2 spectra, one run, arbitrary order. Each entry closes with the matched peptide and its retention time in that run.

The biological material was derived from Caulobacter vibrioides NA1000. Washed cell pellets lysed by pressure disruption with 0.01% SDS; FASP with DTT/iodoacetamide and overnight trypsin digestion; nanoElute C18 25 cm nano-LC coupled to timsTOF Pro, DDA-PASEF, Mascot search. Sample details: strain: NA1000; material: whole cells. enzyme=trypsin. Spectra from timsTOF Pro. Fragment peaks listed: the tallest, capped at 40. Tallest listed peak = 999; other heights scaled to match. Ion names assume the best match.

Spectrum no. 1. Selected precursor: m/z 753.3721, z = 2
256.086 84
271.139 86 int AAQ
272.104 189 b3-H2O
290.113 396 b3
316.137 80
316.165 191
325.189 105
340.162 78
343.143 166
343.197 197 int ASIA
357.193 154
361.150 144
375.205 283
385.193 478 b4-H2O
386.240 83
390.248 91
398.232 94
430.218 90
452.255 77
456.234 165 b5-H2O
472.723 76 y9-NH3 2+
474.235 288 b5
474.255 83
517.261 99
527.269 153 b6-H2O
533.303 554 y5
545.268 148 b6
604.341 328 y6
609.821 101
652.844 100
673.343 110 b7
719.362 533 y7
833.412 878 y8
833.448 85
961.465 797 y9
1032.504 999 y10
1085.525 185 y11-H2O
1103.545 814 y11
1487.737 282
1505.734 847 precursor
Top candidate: MASIAAQNDAGSTLR
Match confidence: 0.99
RT (min): 25.8

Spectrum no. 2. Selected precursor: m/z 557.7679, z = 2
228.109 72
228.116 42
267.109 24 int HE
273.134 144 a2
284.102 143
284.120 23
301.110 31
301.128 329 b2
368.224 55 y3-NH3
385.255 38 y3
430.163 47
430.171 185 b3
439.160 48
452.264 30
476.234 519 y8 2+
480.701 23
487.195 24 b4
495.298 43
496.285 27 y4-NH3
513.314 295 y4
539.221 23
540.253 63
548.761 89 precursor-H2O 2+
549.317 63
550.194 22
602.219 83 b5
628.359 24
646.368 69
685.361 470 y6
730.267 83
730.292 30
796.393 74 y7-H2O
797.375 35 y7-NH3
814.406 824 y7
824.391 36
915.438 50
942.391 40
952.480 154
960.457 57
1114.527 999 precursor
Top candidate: YHEGDQPLR
Match confidence: 0.99
RT (min): 15.3